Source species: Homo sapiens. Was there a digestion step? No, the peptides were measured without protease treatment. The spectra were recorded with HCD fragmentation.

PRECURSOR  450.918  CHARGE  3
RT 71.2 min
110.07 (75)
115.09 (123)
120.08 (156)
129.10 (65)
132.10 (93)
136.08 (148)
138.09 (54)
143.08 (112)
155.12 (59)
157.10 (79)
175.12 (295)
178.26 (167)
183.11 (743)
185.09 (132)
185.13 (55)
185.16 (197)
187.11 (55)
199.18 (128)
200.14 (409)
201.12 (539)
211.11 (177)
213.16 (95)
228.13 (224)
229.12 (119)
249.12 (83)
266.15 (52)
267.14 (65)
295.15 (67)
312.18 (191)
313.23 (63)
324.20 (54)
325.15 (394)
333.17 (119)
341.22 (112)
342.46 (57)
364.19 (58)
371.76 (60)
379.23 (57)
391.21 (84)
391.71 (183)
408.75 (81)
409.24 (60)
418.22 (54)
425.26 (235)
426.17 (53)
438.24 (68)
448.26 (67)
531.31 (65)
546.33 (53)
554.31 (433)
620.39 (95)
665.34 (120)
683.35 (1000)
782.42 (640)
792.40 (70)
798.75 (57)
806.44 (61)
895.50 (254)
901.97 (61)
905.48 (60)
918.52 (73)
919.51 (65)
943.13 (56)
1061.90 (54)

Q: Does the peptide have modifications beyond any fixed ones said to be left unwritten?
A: No, none to report.

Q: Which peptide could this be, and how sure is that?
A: EVNLLVEEIHR
Confidence in the match: very high, 99%
Other contenders: n/a

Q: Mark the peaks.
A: immonium H = 110.07 | y1 = 175.12 | int(LV-CO) = 185.16 | int(NL-CO) = 200.14 | a2 = 201.12 | b2-H2O = 211.11 | int(LV) = 213.16 | int(NL) = 228.13 | b2 = 229.12 | y2-NH3 = 295.15 | y2 = 312.18 | b3-H2O = 325.15 | y5-H2O^2 = 333.17 | int(NLL) = 341.22 | y6^2 = 391.71 | y3 = 425.26 | b4-H2O = 438.24 | y7^2 = 448.26 | y4 = 554.31 | y5-H2O = 665.34 | y5 = 683.35 | y6 = 782.42 | y7 = 895.50

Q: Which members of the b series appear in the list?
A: b2.

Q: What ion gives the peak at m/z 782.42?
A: The ion at m/z 782.42 is y6, corresponding to the last 6 residues (VEEIHR), charge 1+.

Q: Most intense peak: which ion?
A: It is y5 at m/z 683.35: the last 5 residues (EEIHR), charge 1+.